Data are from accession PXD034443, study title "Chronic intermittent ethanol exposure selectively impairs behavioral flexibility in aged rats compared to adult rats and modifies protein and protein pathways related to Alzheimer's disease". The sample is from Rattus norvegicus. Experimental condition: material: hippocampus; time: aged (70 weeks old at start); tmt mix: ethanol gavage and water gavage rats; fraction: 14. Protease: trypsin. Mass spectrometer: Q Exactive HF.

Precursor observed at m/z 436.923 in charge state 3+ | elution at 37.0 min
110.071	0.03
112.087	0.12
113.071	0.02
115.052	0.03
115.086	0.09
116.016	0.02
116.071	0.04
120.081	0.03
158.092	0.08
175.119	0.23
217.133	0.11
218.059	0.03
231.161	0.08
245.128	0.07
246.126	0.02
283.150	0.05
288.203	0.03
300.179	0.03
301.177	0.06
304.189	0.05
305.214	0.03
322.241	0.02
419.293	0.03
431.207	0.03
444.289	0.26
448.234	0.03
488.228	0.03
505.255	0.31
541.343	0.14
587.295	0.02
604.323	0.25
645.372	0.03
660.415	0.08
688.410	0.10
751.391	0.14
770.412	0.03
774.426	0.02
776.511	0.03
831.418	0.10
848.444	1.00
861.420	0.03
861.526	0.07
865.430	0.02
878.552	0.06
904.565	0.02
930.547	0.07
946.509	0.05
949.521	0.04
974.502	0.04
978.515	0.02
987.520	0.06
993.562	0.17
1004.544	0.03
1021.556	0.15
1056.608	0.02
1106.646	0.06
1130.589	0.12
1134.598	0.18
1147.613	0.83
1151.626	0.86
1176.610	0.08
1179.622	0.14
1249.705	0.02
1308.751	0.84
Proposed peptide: [+304.2071]-RPFVGC[+57.0215]LR [99%]
Theoretical neutral mass: 1307.7457 Da | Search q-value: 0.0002 | From protein: Contactin-associated protein 1 (Cntnap1, P97846) | Position in protein: 926-933 | Precursor neutral mass: 1307.747 Da | Order not shown by the fragments: none
Fragment ions: 112.087 = imm(R-NH3) | 120.081 = imm(F) | 158.092 = y(1)-NH3 | 175.119 = y(1) | 231.161 = b(1)++ | 288.203 = y(2) | 305.214 = tag ion | 431.207 = y(3)-NH3 | 448.234 = y(3) | 488.228 = y(4)-NH3 | 505.255 = y(4) | 541.343 = b(2)-NH3 | 587.295 = y(5)-NH3 | 604.323 = y(5) | 688.410 = b(3)-NH3 | 751.391 = y(6) | 831.418 = y(7)-NH3 | 848.444 = y(7) | 861.526 = b(5) | 993.562 = a(6) | 1021.556 = b(6) | 1308.751 = p